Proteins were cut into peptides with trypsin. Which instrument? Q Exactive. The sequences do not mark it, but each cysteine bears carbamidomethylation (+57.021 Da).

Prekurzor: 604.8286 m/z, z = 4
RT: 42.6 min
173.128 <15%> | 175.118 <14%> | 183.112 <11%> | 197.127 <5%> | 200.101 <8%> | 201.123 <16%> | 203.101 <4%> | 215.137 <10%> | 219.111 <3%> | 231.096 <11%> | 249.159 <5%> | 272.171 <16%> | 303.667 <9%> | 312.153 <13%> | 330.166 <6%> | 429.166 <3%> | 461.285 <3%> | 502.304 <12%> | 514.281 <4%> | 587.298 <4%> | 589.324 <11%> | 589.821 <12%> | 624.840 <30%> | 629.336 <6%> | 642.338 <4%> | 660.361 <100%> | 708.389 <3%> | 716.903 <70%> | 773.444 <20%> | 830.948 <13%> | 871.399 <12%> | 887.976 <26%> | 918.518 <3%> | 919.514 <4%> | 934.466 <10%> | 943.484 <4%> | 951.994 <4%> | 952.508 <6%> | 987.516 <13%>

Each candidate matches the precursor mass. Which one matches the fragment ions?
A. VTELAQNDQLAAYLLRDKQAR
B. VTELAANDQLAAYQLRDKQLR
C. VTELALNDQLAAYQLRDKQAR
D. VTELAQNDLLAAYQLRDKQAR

D; VTELAQNDLLAAYQLRDKQAR. Ion matches (b and y): 12 for A, 6 for B, 12 for C and 16 for D.

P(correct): 99%
Matched peaks: [(173.128, "a2"), (175.118, "y1"), (183.112, "b2-H2O"), (200.101, "internal AQ"), (201.123, "b2"), (203.101, "internal TE-CO"), (231.096, "internal TE"), (312.153, "b3-H2O"), (330.166, "b3"), (502.304, "y4"), (514.281, "b5"), (589.324, "y9++"), (589.821, "y9++ iso1"), (624.840, "y10++"), (642.338, "b6"), (660.361, "y11++"), (708.389, "y12-NH3++"), (716.903, "y12++"), (773.444, "y6"), (830.948, "y14++"), (871.399, "b8"), (887.976, "y15++"), (943.484, "y16-NH3++"), (951.994, "y16++"), (987.516, "y17++")]